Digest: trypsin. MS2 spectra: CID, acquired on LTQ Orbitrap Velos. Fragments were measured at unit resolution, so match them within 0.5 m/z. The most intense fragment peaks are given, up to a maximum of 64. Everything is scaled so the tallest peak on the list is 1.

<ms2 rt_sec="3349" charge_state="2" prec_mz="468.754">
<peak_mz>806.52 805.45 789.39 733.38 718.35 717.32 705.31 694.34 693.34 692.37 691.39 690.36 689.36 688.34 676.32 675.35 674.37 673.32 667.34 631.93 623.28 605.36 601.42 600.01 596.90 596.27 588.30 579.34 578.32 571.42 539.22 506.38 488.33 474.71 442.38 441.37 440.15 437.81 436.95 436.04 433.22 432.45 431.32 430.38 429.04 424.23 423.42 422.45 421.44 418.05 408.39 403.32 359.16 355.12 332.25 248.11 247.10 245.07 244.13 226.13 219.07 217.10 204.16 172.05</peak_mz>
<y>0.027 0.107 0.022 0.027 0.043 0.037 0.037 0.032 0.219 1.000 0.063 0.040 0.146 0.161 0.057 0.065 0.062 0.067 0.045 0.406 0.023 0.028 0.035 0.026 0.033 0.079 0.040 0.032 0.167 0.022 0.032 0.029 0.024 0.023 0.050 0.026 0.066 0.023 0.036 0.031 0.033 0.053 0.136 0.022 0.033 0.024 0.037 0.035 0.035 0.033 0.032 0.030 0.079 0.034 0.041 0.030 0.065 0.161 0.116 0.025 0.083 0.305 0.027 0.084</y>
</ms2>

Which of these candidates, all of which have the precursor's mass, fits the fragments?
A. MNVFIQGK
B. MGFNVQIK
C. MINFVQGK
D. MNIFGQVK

MINFVQGK, labeled C.

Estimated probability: 99%
Fragment ions:
y2: 204.16
a2: 217.10
b2: 245.07
y3: 332.25
b3: 359.16
y4: 431.32
y4 M+1: 432.45
b4: 506.38
y5: 578.32
y5 M+1: 579.34
b5-NH3: 588.30
b5: 605.36
y6-NH3: 675.35
y6: 692.37
y6 M+1: 693.34
b6: 733.38
y7: 805.45
y7 M+1: 806.52